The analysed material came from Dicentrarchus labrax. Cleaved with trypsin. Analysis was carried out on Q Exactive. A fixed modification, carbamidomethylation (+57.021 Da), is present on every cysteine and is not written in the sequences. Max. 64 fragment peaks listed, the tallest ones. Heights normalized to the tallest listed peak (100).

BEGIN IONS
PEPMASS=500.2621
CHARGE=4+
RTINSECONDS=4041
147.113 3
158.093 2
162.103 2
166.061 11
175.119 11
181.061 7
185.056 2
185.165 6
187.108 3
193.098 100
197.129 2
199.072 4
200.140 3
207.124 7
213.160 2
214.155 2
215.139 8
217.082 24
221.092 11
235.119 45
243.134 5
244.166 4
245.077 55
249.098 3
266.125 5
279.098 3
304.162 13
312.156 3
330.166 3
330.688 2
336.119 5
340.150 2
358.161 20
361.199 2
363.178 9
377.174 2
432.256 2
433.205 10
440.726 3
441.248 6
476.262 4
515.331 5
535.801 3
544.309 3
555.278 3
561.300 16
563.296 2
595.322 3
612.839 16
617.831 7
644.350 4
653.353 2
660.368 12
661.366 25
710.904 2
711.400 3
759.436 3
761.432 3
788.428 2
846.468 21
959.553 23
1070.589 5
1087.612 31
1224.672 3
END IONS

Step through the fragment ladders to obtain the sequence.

The precursor has m/z 500.2621 and charge 4+, which gives a neutral mass of 1997.019 Da.

The y series is read from the C-terminus and starts from water plus a proton (19.018):
y1 175.119: +156.101 = R
y2 304.162: +129.043 = E
y3 433.205: +129.043 = E
y4 561.300: +128.095 = K
y5 660.368: +99.068 = V
y6 759.436: +99.068 = V
y7 846.468: +87.032 = S
y8 959.553: +113.085 = L/I
y9 1087.612: +128.059 = Q
y10 1224.672: +137.060 = H
Step from the final y ion to the whole peptide (MH+): 773.35 = a gap, not read here

b ions read from the N-terminal end; the starting point is a proton (1.007):
b2 221.092: +220.085 = perhaps G + Y (order unknown)
b3 336.119: +115.027 = D

Given the precursor mass, the b ion at 336.119 and the y ion at 1224.672 break bonds that are 438.24 apart: a gap, not read here

Together the steps give <220.085>D<438.24>HQLSVVKEER, with each open stretch written as its mass. L = Leu or Ile.

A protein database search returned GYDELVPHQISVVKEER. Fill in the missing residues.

- GY: calculated 220.085, observed 220.085
- ELVP: calculated 438.248, observed 438.24
Peptide mass: 1997.022 Da (calculated).

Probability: 99%
Fragment ions:
a2	193.098
int(DE)	245.077
int(PH)	235.119
y9	1087.612
y11++	661.366
int(DE-CO)	217.082
y8	959.553
y7	846.468
int(DEL)	358.161
y4	561.300
y10++	612.839
y2	304.162
y5	660.368
b2	221.092
y1	175.119
y3	433.205
int(PHQ)	363.178
int(EL-CO)	215.139
int(PH-CO)	207.124
int(LV-CO)	185.165
y11+++	441.248
int(EL)	243.134
int(HQ)	266.125
y9-NH3	1070.589
b3	336.119
int(PHQI)	476.262
y9++	544.309
y10	1224.672
int(SV)	187.108
y9-NH3++	535.801
y6	759.436
int(YD)	279.098
y12++ isotope	711.400
int(PHQIS)	563.296
int(DEL-H2O)	340.150
int(VP)	197.129
y5++	330.688
y12++	710.904
int(LV)	213.160
y1-NH3	158.093